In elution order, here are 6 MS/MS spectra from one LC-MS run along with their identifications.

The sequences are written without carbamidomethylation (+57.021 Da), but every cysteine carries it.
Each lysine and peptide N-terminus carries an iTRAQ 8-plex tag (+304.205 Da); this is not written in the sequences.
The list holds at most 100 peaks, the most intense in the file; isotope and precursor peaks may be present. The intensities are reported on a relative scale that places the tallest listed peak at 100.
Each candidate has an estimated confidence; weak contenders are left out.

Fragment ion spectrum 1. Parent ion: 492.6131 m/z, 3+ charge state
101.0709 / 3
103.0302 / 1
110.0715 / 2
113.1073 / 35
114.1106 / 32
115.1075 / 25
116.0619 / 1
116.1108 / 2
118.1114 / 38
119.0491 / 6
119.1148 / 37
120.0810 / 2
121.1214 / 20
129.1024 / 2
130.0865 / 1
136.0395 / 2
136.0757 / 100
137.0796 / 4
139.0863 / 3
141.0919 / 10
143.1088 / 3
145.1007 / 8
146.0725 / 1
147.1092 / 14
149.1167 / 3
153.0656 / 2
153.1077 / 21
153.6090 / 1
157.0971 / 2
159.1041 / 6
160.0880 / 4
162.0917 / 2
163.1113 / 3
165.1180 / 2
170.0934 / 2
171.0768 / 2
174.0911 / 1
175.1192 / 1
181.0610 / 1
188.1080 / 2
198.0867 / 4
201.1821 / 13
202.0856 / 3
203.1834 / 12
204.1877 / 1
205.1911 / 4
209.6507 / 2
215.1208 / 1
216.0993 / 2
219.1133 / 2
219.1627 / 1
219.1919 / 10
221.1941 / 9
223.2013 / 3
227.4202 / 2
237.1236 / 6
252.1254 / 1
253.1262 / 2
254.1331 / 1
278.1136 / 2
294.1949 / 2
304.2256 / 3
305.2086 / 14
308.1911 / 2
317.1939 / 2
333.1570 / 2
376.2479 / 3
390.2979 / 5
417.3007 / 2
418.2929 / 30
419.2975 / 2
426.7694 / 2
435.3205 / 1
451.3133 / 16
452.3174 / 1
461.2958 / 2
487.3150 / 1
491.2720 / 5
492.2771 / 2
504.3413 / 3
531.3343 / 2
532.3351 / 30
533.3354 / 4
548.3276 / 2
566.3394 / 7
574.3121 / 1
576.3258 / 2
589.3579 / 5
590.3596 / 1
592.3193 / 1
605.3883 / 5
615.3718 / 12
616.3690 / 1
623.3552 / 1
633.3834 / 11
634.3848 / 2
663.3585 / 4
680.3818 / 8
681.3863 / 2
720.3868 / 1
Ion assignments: 451.3133 [y1], 566.3394 [y2], 680.3818 [y3], 418.2929 [b1], 532.3351 [b2], 633.3834 [b3], 548.3276 [y2-H2O], 663.3585 [y3-NH3], 615.3718 [b3-H2O], 390.2979 [a1], 504.3413 [a2], 605.3883 [a3], 278.1136 [internal YN], 136.0757 [Y immonium], 305.2086 [cleaved tag], 113.1073 [reporter ion], 114.1106 [reporter ion], 115.1075 [reporter ion], 116.1108 [reporter ion], 118.1114 [reporter ion], 119.1148 [reporter ion], 121.1214 [reporter ion], 137.0796 [Y immonium isotope], 419.2975 [b1 isotope], 452.3174 [y1 isotope], 533.3354 [b2 isotope], 634.3848 [b3 isotope], 681.3863 [y3 isotope]
Best candidate: LNTYNDK
How sure: almost certain, 99%
Alternatives: none
Calculated monoisotopic mass: 1474.8241 Da
Precursor error: -4.5 ppm
Bonds covered: 6 of 6
Order not shown by the fragments: none

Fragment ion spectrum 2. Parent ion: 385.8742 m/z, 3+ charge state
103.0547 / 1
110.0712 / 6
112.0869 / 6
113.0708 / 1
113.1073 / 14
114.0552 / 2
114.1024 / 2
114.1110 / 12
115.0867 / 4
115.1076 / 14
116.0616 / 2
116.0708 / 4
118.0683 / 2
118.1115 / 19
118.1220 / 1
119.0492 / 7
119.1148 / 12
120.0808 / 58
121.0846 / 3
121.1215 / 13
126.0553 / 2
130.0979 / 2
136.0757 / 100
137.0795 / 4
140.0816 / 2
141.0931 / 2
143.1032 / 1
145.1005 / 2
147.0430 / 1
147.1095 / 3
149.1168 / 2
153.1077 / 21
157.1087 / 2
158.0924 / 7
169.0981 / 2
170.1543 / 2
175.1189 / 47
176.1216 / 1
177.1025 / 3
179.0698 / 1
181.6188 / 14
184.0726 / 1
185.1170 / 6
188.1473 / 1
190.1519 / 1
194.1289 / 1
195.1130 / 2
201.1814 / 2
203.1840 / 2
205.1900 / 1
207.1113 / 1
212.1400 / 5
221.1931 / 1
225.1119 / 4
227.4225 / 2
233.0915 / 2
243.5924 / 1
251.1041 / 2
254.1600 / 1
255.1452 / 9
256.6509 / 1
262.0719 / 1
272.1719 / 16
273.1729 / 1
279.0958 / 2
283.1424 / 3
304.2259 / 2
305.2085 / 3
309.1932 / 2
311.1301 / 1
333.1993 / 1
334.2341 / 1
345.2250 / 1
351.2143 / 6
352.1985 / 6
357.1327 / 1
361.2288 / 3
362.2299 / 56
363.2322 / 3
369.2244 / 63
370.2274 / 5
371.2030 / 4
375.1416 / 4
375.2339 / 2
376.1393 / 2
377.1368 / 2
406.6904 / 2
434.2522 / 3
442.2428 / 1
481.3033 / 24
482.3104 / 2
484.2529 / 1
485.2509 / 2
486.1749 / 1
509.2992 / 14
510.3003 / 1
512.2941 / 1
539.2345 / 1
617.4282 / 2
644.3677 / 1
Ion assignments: 175.1189 [y1], 272.1719 [y2], 369.2244 [y3], 185.1170 [y3 2+], 484.2529 [y4], 362.2299 [b1], 509.2992 [b2], 157.1087 [y1-H2O], 158.0924 [y1-NH3], 254.1600 [y2-H2O], 255.1452 [y2-NH3], 351.2143 [y3-H2O], 352.1985 [y3-NH3], 334.2341 [a1], 481.3033 [a2], 644.3677 [a3], 195.1130 [internal PP], 251.1041 [internal YD-CO], 279.0958 [internal YD], 112.0869 [R-NH3 immonium], 136.0757 [Y immonium], 113.1073 [reporter ion], 114.1024 [reporter ion], 114.1110 [reporter ion], 115.1076 [reporter ion], 118.1115 [reporter ion], 118.1220 [reporter ion], 119.1148 [reporter ion], 121.1215 [reporter ion], 137.0795 [Y immonium isotope], 176.1216 [y1 isotope], 273.1729 [y2 isotope], 363.2322 [b1 isotope], 370.2274 [y3 isotope], 482.3104 [a2 isotope], 510.3003 [b2 isotope]
Best candidate: GFYDPPR
How sure: almost certain, 98%
Alternatives: none
Calculated monoisotopic mass: 1154.6027 Da
Precursor error: -1.7 ppm
Bonds covered: 6 of 6
Order not shown by the fragments: none

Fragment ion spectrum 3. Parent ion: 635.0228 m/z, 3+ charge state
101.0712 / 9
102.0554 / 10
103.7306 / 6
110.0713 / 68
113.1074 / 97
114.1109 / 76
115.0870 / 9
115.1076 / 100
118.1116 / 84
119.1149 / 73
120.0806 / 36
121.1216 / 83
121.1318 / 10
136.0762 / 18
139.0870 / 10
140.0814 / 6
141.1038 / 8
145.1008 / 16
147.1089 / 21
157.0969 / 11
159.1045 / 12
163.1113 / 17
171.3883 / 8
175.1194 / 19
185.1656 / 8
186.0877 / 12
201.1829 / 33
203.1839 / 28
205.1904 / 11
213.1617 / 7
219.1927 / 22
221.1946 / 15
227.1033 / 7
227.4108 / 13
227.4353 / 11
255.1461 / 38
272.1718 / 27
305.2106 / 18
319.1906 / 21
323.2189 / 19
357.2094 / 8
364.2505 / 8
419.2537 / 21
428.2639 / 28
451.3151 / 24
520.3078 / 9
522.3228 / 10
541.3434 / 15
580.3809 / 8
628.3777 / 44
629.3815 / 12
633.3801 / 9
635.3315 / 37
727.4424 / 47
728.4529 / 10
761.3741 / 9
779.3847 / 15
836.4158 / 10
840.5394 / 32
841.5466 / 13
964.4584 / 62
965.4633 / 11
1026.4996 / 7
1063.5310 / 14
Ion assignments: 175.1194 [y1], 272.1718 [y2], 428.2639 [y4], 541.3434 [y5], 628.3777 [y6], 727.4424 [y7], 840.5394 [y8], 419.2537 [b1], 520.3078 [b2], 779.3847 [b5], 836.4158 [b6], 964.4584 [b7], 1063.5310 [b8], 255.1461 [y2-NH3], 761.3741 [b5-H2O], 157.0969 [internal GV], 185.1656 [internal VI-CO], 186.0877 [internal GQ], 213.1617 [internal VI], 101.0712 [Q immonium], 305.2106 [cleaved tag], 113.1074 [reporter ion], 114.1109 [reporter ion], 115.1076 [reporter ion], 118.1116 [reporter ion], 119.1149 [reporter ion], 121.1216 [reporter ion], 629.3815 [y6 isotope], 841.5466 [y8 isotope], 965.4633 [b7 isotope]
Best candidate: NTDGSGQVIVSLGVPR
How sure: almost certain, 99%
Alternatives: none
Calculated monoisotopic mass: 1902.0477 Da
Precursor error: -0.6 ppm
Bonds covered: 12 of 15
Order not shown by the fragments: D3-S5, G13-V14

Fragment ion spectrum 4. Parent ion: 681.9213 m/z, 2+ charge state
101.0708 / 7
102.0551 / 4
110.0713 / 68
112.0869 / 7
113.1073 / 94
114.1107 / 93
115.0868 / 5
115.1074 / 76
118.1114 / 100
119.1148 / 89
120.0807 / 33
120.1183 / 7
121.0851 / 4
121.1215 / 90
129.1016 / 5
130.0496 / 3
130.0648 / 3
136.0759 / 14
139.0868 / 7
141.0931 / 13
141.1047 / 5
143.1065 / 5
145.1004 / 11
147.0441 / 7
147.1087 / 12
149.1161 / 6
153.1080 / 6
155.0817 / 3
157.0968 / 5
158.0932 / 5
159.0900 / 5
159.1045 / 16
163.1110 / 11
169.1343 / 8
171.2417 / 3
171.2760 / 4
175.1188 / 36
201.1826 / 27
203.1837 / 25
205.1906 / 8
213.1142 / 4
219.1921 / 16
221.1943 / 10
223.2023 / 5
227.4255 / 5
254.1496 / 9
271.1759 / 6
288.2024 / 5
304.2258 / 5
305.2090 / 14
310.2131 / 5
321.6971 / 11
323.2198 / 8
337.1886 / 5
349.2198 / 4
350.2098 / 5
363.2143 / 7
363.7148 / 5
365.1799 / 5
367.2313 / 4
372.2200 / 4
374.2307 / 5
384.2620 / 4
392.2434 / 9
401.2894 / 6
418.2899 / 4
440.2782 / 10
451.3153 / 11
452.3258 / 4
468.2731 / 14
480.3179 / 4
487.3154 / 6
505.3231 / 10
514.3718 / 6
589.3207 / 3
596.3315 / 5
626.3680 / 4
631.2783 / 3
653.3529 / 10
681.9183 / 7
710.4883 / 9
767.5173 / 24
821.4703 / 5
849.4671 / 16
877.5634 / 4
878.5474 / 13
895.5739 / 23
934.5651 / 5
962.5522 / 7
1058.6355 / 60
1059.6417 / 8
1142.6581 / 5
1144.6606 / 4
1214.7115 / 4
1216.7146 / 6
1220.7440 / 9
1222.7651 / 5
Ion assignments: 175.1188 [y1], 288.2024 [y2], 401.2894 [y3], 514.3718 [y4], 710.4883 [y6], 767.5173 [y7], 384.2620 [y7 2+], 895.5739 [y8], 468.2731 [b1], 596.3315 [b2], 653.3529 [b3], 849.4671 [b5], 962.5522 [b6], 158.0932 [y1-NH3], 271.1759 [y2-NH3], 878.5474 [y8-NH3], 1058.6355 [b7-NH3], 440.2782 [a1], 934.5651 [a6], 681.9183 [parent 2+], 254.1496 [internal GPV], 310.2131 [internal PVL], 367.2313 [internal GPVL], 101.0708 [Q immonium], 112.0869 [R-NH3 immonium], 136.0759 [Y immonium], 113.1073 [reporter ion], 114.1107 [reporter ion], 115.1074 [reporter ion], 118.1114 [reporter ion], 119.1148 [reporter ion], 120.1183 [reporter ion], 121.1215 [reporter ion], 1059.6417 [b7-NH3 isotope]
Best candidate: YQGPVLLIR
How sure: almost certain, 99%
Alternatives: none
Calculated monoisotopic mass: 1361.8338 Da
Precursor error: -4.2 ppm
Bonds covered: 7 of 8
From protein: Phosphatidylserine lipase ABHD16A (ABHD16A, A0A8C2XZF4)
Organism: Capra hircus
Order not shown by the fragments: P4-V5

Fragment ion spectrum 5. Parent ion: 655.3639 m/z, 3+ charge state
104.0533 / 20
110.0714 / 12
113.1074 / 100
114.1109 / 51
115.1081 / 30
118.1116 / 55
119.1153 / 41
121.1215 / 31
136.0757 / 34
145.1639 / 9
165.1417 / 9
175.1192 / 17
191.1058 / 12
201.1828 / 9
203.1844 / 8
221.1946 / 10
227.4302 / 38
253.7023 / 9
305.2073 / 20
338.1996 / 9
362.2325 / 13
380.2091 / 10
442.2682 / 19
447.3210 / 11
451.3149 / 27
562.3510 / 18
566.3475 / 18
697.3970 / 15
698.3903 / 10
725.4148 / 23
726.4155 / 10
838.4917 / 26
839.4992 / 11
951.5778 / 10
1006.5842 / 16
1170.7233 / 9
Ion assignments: 451.3149 [y1], 566.3475 [y2], 697.3970 [y3], 362.2325 [b1], 562.3510 [b3], 725.4148 [b4], 838.4917 [b5], 951.5778 [b6], 447.3210 [a2], 104.0533 [M immonium], 136.0757 [Y immonium], 113.1074 [reporter ion], 114.1109 [reporter ion], 115.1081 [reporter ion], 118.1116 [reporter ion], 119.1153 [reporter ion], 121.1215 [reporter ion], 726.4155 [b4 isotope], 839.4992 [b5 isotope]
Best candidate: GISYLLMGQMDK
How sure: almost certain, 99%
Alternatives: none
Calculated monoisotopic mass: 1963.0732 Da
Precursor error: -1.7 ppm
Bonds covered: 8 of 11
From protein: Procollagen C-endopeptidase enhancer (PCOLCE, A0A8C2Y0C4)
Organism: Capra hircus
Order not shown by the fragments: I2-S3, M7-Q9

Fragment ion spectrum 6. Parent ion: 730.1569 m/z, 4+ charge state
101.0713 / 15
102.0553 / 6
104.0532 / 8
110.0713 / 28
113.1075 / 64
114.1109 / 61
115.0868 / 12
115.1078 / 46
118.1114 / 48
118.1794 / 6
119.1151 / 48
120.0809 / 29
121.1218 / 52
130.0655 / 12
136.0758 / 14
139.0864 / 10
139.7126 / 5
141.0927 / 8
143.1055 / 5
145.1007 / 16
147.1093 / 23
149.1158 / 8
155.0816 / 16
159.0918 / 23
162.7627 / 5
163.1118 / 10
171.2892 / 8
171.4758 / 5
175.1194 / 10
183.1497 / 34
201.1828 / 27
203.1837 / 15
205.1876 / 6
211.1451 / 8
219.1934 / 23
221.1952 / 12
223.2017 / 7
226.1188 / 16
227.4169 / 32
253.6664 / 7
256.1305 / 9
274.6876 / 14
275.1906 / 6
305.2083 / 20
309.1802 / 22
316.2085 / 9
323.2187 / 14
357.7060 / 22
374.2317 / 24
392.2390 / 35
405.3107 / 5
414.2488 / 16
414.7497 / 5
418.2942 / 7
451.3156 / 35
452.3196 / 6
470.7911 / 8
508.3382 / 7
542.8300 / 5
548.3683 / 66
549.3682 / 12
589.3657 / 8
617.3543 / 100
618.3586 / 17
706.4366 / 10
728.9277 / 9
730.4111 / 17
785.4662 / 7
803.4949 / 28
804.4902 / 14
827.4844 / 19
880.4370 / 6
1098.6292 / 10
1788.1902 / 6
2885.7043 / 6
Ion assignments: 451.3156 [y1], 548.3683 [y2], 274.6876 [y2 2+], 706.4366 [y4], 803.4949 [y5], 392.2390 [b1], 617.3543 [b3], 827.4844 [b5], 1098.6292 [b8], 316.2085 [y3-H2O 2+], 785.4662 [y5-H2O], 589.3657 [a3], 101.0713 [Q immonium], 104.0532 [M immonium], 159.0918 [W immonium], 305.2083 [cleaved tag], 113.1075 [reporter ion], 114.1109 [reporter ion], 115.1078 [reporter ion], 118.1114 [reporter ion], 119.1151 [reporter ion], 121.1218 [reporter ion], 275.1906 [y2 2+ isotope], 452.3196 [y1 isotope], 549.3682 [y2 isotope], 618.3586 [b3 isotope]
Best candidate: SPQPLLTGLMWAQQGTTPGTPK
How sure: highly likely, 90%
Alternatives: none
Calculated monoisotopic mass: 2916.5993 Da
Precursor error: -0.3 ppm
Bonds covered: 8 of 21
Order not shown by the fragments: P2-Q3, P4-L5, L6-G8, L9-T17, G19-T20

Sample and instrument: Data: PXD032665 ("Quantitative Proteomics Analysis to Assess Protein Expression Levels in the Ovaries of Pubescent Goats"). Origin (species): Capra hircus. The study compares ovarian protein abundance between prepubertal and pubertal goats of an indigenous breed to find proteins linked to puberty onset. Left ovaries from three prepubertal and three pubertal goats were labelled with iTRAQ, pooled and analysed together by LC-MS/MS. The sample: strain: Anhui white goat; material: ovary; itraq mix: prepubertal and pubertal ovaries. Digestion was done with trypsin. Data acquired on Q Exactive HF.